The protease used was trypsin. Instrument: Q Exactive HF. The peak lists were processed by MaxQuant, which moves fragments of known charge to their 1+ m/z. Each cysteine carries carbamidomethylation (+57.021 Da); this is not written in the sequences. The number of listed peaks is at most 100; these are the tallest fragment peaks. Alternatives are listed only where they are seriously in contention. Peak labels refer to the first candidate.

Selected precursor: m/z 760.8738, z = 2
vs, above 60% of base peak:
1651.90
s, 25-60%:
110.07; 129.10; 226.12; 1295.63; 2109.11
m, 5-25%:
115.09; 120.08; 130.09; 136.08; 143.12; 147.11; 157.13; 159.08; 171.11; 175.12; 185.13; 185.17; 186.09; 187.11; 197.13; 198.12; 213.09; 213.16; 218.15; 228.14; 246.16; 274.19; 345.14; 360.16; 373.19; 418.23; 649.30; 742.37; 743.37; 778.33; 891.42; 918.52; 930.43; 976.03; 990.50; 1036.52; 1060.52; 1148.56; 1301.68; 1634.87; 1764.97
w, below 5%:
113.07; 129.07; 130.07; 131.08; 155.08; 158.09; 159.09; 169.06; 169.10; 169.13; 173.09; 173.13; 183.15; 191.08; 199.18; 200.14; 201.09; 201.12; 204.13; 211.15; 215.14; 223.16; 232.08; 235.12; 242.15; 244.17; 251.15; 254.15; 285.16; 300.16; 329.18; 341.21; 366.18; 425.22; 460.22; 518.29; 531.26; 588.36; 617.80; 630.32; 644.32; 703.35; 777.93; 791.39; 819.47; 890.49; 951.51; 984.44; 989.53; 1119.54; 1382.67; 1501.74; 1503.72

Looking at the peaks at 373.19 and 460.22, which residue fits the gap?
The spacing of 87.03 matches serine (S), whose residue mass is 87.03.

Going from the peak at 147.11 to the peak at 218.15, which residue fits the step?
The match is alanine (A): gap 71.04, residue mass 71.04.

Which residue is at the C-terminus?
K (lysine).

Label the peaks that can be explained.
y1 +K	147.11
y2 +A	218.15
y4 +AE	418.23
y6 +CA	649.30
y7 +E	778.33
y8 +L	891.42
y9 +V	990.50
y11 +SA	1148.56
y12 +F	1295.63
b2 +PQ	226.12
b3 +F	373.19
b4 +S	460.22
b5 +A	531.26
b6 +V	630.32
y1-H2O	129.10
y1-NH3	130.09
y2-H2O	200.14
y2-NH3	201.12
y3-H2O	329.18
y13-H2O²⁺	703.35
a2	198.12
Imm-F	120.08

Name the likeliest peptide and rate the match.
1) PQFSAVLECAAEAK (prob. 99%)